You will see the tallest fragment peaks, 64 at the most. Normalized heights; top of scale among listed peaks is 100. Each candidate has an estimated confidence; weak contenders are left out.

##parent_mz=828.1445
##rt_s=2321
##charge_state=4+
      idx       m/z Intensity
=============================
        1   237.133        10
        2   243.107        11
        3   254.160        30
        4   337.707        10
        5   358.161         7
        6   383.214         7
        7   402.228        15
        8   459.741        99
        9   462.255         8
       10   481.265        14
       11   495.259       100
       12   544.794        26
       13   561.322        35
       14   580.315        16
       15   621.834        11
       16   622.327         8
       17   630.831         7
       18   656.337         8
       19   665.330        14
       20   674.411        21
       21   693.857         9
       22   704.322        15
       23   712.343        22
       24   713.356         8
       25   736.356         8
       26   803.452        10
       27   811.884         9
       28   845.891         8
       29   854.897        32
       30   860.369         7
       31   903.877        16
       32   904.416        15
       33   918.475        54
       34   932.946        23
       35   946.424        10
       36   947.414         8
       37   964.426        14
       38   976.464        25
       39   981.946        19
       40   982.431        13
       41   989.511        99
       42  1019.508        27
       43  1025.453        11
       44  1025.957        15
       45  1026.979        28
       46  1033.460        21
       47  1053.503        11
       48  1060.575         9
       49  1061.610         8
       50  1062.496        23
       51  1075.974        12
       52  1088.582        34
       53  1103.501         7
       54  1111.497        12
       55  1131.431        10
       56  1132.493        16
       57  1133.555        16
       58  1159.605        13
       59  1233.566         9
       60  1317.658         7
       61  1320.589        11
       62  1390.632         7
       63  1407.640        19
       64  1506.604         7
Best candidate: RPHAVIEDAVATSGVSTLSSTVS[+79.9663]HDSQNAHR
Posterior probability: 95%
Modified residues: phosphorylation on S23
Formula: C133H218N45O52P
Monoisotopic mass: 3308.5535 Da
Precursor mass error: -1.4 ppm
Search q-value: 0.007
Stretches of unproven order: R1-P2, H3-A4, G14-V15, T17-V22, H24-D25, S26-N28, A29-R31
Peaks accounted for:
* 237.133 = b2-NH3
* 243.107 = internal QN
* 254.160 = b2
* 337.707 = b6²⁺
* 358.161 = internal IED
* 383.214 = y3
* 402.228 = b7²⁺
* 459.741 = b8²⁺
* 462.255 = b4
* 495.259 = b9²⁺
* 544.794 = b10²⁺
* 561.322 = b5
* 580.315 = b11²⁺
* 621.834 = b12-H2O²⁺
* 622.327 = b12-NH3²⁺
* 630.831 = b12²⁺
* 674.411 = b6
* 693.857 = b14-H2O²⁺
* 704.322 = y13-H3PO4²⁺
* 712.343 = y6
* 803.452 = b7
* 854.897 = y16-H3PO4²⁺
* 860.369 = y15²⁺
* 903.877 = y16²⁺
* 918.475 = b8
* 932.946 = y18-H3PO4²⁺
* 946.424 = y8-H2O
* 947.414 = y8-NH3
* 964.426 = y8
* 976.464 = b28³⁺
* 981.946 = y18²⁺
* 989.511 = b9
* 1025.453 = y19²⁺
* 1025.957 = y19²⁺+i
* 1026.979 = y20-H3PO4²⁺
* 1033.460 = y9-H3PO4
* 1062.496 = y21-H3PO4²⁺
* 1075.974 = y20²⁺
* 1088.582 = b10
* 1111.497 = y21²⁺
* 1131.431 = y9
* 1159.605 = b11
* 1233.566 = y11-H3PO4
* 1320.589 = y12-H3PO4
* 1407.640 = y13-H3PO4

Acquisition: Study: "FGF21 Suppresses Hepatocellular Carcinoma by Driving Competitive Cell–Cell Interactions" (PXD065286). The specimen is from Canis lupus familiaris. Conditions of this sample: strain: MDCK; material: cells; genotype: FLAG-tagged ASK1 stable expression with tetracycline-inducible Scrib shRNA; extract: biotin switch, anti-FLAG immunoprecipitation of ASK1, trypsin digest. enzyme=trypsin. Spectra from Q Exactive.